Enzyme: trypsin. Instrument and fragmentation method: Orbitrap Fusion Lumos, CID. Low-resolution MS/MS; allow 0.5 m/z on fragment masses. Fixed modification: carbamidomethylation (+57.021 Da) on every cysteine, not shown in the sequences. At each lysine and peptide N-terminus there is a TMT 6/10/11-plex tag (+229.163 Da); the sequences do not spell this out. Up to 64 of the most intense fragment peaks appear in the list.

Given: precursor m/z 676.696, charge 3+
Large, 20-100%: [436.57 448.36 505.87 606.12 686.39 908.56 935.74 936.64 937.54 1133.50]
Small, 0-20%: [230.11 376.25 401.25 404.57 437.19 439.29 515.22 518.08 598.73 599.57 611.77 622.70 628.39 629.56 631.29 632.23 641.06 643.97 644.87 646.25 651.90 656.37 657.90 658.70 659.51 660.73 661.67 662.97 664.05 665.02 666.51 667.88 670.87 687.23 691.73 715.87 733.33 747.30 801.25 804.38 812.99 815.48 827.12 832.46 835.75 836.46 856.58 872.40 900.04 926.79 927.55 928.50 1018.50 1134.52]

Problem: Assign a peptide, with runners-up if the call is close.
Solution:
1) SSNQSVGEDSYLRK, 0.99

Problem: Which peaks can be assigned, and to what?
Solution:
y1	376.25
y5++	448.36
y6++	505.87
b3	518.08
y8++	598.73
b4-H2O or y3-NH3	628.39
b4	646.25
parent-H2O+++	670.87
b5	733.33
y12++	812.99
b6-NH3	815.48
b13++	827.12
b6	832.46
y13++	856.58
b8	1018.50
b9	1133.50
b9 13C	1134.52

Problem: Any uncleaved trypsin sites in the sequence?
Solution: 1, on the C-terminal side of R13.

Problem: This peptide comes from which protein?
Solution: SURP and G-patch domain-containing protein 2 (Sugp2, Q8CH09), residues 89 to 102.

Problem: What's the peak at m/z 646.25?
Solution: The identity of the m/z 646.25 peak is b4: the first 4 residues (SSNQ), charge 1+.

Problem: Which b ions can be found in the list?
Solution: b3, b4, b5, b6, b8, b9 and b13.